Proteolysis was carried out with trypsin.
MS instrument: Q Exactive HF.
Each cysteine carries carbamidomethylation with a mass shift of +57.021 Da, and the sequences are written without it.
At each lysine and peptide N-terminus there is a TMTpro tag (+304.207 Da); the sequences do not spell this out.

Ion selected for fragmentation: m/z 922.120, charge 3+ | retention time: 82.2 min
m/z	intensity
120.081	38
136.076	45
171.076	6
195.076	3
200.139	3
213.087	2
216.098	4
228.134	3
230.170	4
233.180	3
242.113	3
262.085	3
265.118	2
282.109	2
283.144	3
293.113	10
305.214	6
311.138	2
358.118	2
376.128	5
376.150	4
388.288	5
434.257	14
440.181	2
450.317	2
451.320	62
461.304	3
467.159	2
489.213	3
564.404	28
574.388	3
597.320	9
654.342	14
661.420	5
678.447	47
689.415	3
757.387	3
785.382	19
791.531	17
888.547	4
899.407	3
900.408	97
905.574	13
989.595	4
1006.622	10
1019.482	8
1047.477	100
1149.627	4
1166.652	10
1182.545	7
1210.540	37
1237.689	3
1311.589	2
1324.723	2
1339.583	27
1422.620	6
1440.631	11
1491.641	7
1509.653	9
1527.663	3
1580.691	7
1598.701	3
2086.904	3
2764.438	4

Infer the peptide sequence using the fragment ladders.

The 3+ precursor at m/z 922.120 corresponds to a neutral mass of 2763.338 Da.

y ladder (C-terminus first), start = water + proton (19.018):
y1 451.320: +432.302 = K(+304.21)
y2 564.404: +113.084 = L/I
y3 678.447: +114.043 = N
y4 791.531: +113.084 = L/I
y5 905.574: +114.043 = N
y6 1006.622: +101.048 = T
y7 1166.652: +160.030 = C(+57.02)
y8 1237.689: +71.037 = A
y9 1324.723: +87.034 = S
Step from the final y ion to the whole peptide (MH+): 1439.62 = a gap, not read here

Series: b; read from: N-terminus; start: a proton (1.007):
b1 434.257: +433.250 = E with the terminal +304.21
b2 597.320: +163.063 = Y
b3 654.342: +57.022 = G
b4 785.382: +131.040 = M
b5 900.408: +115.026 = D
b6 1047.477: +147.069 = F
b7 1210.540: +163.063 = Y
b8 1339.583: +129.043 = E
b9 1440.631: +101.048 = T
b10 1527.663: +87.032 = S
b11 1598.701: +71.038 = A
b(n) 2086.904: +488.203 = a gap, not read here
Interval from the last b ion to the full peptide (MH+ less H2O): 659.43 = a gap, not read here

Match: EYGMDFYETSACTNLNIK, calculated mass 2763.338 Da. The steps do not tell L from I, so the letters chosen there are not shown by the ladders.

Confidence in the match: 99%
Peaks accounted for: 120.08 [imm. F], 136.08 [imm. Y], 200.14 [internal NL-CO], 216.10 [internal TN], 228.13 [internal NL], 262.09 [internal CT], 265.12 [internal YE-CO], 283.14 [internal FY-CO], 293.11 [internal YE], 305.21 [cleaved tag], 311.14 [internal FY], 358.12 [internal CTN-H2O], 376.13 [internal CTN], 434.26 [b1], 440.18 [internal FYE], 451.32 [y1], 467.16 [internal YGMD], 489.21 [internal CTNL], 564.40 [y2], 597.32 [b2], 654.34 [b3], 661.42 [y3-NH3], 678.45 [y3], 757.39 [a4], 785.38 [b4], 791.53 [y4], 888.55 [y5-NH3], 900.41 [b5], 905.57 [y5], 989.60 [y6-NH3], 1006.62 [y6], 1019.48 [a6], 1047.48 [b6], 1149.63 [y7-NH3], 1166.65 [y7], 1182.55 [a7], 1210.54 [b7], 1237.69 [y8], 1311.59 [a8], 1324.72 [y9], 1339.58 [b8], 1422.62 [b9-H2O], 1440.63 [b9], 1509.65 [b10-H2O], 1527.66 [b10], 1580.69 [b11-H2O], 1598.70 [b11], 2086.90 [b15]